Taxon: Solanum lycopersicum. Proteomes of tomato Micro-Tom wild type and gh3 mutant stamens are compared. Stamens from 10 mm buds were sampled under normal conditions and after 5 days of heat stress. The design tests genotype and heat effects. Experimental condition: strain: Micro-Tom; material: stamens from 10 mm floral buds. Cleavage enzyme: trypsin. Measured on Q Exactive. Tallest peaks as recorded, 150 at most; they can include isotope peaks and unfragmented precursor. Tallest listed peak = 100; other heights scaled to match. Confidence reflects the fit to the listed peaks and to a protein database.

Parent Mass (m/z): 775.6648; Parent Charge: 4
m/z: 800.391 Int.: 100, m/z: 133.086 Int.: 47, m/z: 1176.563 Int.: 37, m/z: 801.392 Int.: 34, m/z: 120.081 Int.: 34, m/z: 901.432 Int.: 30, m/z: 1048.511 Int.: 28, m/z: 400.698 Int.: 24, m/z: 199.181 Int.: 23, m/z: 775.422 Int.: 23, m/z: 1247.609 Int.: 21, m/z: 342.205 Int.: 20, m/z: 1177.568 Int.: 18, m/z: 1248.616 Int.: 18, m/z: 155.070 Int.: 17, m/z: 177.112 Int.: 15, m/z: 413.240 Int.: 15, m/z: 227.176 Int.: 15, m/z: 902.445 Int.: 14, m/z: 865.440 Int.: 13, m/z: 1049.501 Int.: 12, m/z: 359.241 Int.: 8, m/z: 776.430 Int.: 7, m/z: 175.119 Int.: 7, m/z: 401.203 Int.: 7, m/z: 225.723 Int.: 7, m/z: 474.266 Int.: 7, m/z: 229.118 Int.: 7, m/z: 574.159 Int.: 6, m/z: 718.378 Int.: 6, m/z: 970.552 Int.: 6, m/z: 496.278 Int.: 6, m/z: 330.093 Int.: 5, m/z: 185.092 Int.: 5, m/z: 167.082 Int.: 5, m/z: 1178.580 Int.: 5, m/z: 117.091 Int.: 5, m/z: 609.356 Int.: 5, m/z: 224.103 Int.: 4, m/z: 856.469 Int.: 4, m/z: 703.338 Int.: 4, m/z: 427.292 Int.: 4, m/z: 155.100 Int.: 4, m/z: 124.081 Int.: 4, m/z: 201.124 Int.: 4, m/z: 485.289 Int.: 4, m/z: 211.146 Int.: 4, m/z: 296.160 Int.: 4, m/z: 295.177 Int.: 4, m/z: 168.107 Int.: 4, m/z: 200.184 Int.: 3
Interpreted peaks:
- 800.391: y7
- 1176.563: y11
- 801.392: y7 13C
- 120.081: immonium F
- 901.432: y8
- 1048.511: y9
- 400.698: y7++
- 199.181: a2
- 1247.609: y12
- 342.205: b3
- 1177.568: y11 13C
- 1248.616: y12 13C
- 413.240: int(IDLA)
- 227.176: b2
- 359.241: y3
- 175.119: y1
- 401.203: int(DLAT)
- 474.266: y4
- 229.118: int(ID)
- 185.092: int(PS)
- 167.082: int(PS-H2O)
- 1178.580: y11 13C2
- 609.356: b6-H2O
- 703.338: y6
- 201.124: int(ID-CO)
- 200.184: a2 13C
Rank 1: IIDLATLTGAIM[Oxidation]VALGPSVAGAFTPNDDLAR, probability 0.90
Molecular formula: C137H227N35O44S
Matched intensity: 68%